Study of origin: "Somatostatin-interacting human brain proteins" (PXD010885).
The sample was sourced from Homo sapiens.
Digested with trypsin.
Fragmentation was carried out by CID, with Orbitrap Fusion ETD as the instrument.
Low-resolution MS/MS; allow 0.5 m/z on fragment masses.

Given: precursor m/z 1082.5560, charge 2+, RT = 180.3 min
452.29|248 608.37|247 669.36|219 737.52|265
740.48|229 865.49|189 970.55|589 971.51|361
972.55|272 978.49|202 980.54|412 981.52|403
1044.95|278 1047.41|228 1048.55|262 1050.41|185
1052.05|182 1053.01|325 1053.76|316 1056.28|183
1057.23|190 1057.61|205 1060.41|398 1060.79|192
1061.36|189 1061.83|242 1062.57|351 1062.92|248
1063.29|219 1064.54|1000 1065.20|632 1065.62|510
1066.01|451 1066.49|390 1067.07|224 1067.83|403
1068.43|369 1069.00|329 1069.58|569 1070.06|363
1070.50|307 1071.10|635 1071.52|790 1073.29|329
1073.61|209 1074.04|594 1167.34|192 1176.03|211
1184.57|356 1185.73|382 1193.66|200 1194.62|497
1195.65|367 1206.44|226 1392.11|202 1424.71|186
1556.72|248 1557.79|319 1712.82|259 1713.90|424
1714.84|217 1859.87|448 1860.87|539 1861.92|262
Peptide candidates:
#1 [+304.2054]-FGVEQDVDMVFASFIR (good)
Share of listed intensity explained: 24%
Peaks accounted for:
452.29: b1
608.37: b3
737.52: b4
740.48: y6
865.49: b5
970.55: y8
971.51: y8 isotope
980.54: b6
1062.57: b7-NH3
1073.29: prec-H2O++
1184.57: y10
1194.62: b8
1195.65: b8 isotope
1424.71: b10
1556.72: y13
1712.82: y15